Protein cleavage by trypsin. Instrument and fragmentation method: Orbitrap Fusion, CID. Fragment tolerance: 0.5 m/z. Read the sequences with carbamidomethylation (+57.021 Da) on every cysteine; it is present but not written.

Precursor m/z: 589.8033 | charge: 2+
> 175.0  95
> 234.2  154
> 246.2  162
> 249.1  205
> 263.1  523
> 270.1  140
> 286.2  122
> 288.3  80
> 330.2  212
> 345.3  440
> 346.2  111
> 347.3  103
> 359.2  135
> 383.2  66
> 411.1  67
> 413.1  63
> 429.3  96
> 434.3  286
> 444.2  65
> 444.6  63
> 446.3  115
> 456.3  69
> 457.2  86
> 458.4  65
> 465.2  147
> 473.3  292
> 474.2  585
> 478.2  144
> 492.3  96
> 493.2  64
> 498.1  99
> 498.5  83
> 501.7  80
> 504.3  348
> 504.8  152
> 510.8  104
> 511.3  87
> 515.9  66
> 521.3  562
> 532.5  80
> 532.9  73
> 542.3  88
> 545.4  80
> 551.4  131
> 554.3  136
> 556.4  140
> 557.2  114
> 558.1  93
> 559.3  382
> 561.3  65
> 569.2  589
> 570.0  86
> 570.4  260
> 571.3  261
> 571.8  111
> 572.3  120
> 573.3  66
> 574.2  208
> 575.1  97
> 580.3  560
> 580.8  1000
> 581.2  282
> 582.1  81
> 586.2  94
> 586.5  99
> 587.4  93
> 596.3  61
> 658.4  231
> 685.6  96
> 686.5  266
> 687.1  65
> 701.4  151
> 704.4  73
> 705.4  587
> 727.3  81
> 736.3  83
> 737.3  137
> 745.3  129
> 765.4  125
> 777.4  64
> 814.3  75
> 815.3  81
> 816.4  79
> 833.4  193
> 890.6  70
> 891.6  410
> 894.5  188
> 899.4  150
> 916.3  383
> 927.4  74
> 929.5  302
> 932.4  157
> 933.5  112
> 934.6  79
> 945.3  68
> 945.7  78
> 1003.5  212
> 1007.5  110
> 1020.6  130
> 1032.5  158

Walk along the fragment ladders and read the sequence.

Precursor neutral mass is 1177.592 Da (m/z 589.8033, charge state 2+).

In the y series, reading runs from the C-terminus and begins at water plus a proton (19.018):
y2 234.2: +215.2 = possibly K/Q + S, or N + T (order not shown)
y3 347.3: +113.1 = L/I
y4 434.3: +87.0 = S
y5 521.3: +87.0 = S
y7 705.4: +184.1 = possibly A + L/I, or P + S (order not shown)
y8 891.6: +186.2 = W
y9 1020.6: +129.0 = E
Subtract the last y ion from the whole peptide (MH+): 158.0 = possibly A + S, or G + T (order not shown)

b-ion ladder, read starting at the N-terminus, from a single proton (1.007):
b? 474.2: +473.2 = an unresolved gap
b? 658.4: +184.2 = possibly A + L/I, or P + S (order not shown)
b? 745.3: +86.9 = S
b? 945.3: +200.0 = possibly A + E, or L/I + S, or T + V (order not shown)
b? 1032.5: +87.2 = S
From the final b ion to the full peptide (MH+, water subtracted): 128.1 = K/Q

Together the steps give <gap 158.0>EW<gap 184.2>SSLS(K/Q), with each open stretch written as its mass. Mass does not tell L from I, so L stands for either.

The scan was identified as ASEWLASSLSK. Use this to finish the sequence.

Gap 158.0 -> AS (158.069)
Gap 184.2 -> LA (184.121)
The peptide's calculated mass is 1177.598 Da.

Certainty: secure
Ions assigned:
234.2 → y2 +SK
347.3 → y3 +L
434.3 → y4 +S
521.3 → y5 +S
705.4 → y7 +LA
891.6 → y8 +W
1020.6 → y9 +E
510.8 → y9 2+
554.3 → y10 2+ +S
474.2 → b4
658.4 → b6 +LA
745.3 → b7 +S
945.3 → b9 +SL
1032.5 → b10 +S
504.3 → y5-NH3
1003.5 → y9-NH3
270.1 → b3-H2O
456.3 → b4-H2O
569.2 → b5-H2O
727.3 → b7-H2O
814.3 → b8-H2O
927.4 → b9-H2O
446.3 → a4 or y8 2+
580.8 → precursor-H2O 2+